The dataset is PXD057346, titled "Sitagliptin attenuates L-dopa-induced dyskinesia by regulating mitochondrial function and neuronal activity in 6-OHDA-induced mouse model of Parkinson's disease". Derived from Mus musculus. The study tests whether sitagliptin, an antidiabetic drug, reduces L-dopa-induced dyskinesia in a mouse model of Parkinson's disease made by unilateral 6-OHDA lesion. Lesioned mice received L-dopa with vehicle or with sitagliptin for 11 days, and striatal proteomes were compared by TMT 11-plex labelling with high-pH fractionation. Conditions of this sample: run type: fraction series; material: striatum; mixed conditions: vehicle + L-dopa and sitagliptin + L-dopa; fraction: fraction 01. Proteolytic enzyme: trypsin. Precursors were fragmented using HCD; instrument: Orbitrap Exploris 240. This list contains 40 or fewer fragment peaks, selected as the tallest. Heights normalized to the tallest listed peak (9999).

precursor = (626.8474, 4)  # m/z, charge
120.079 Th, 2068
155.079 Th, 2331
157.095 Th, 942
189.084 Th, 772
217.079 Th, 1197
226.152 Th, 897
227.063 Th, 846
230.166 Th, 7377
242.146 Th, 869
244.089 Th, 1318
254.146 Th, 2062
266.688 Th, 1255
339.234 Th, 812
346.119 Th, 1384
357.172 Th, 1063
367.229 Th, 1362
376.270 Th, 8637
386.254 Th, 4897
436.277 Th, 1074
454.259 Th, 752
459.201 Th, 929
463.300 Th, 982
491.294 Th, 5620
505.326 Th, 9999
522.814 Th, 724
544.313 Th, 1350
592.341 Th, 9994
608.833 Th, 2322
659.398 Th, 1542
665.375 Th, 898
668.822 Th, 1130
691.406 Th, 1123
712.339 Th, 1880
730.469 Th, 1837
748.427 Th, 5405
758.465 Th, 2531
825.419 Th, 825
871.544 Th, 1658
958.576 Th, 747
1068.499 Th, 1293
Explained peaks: 376.27 y1, 491.29 y2, 592.34 y3, 691.41 y4, 748.43 y5, 505.33 b2, 659.40 b4, 758.47 b5, 871.54 b6, 436.28 b6²⁺, 958.58 b7, 544.31 b8²⁺, 608.83 b9²⁺, 665.38 b10²⁺, 730.47 a5, 155.08 internal-PG, 157.10 internal-GV, 189.08 internal-SE-CO, 217.08 internal-SE, 242.15 internal-LQ, 244.09 internal-QD, 254.15 internal-PGV, 346.12 internal-SEE, 357.17 internal-LQD, 367.23 internal-PGVI, 454.26 internal-PGVIS, 459.20 internal-ISEE, 120.08 Imm-F, 230.17 whole tag
Putative IDs:
1) FK(tmt)PGVISEELQDALGVTDK(tmt) (0.99)
Modifications: a TMT 6/10/11-plex tag on K2 and a TMT 6/10/11-plex tag on K19
Elemental formula: C107[13C]8H188N24[15N]2O35
Error: -13.3 ppm
Protein's organism: Mus musculus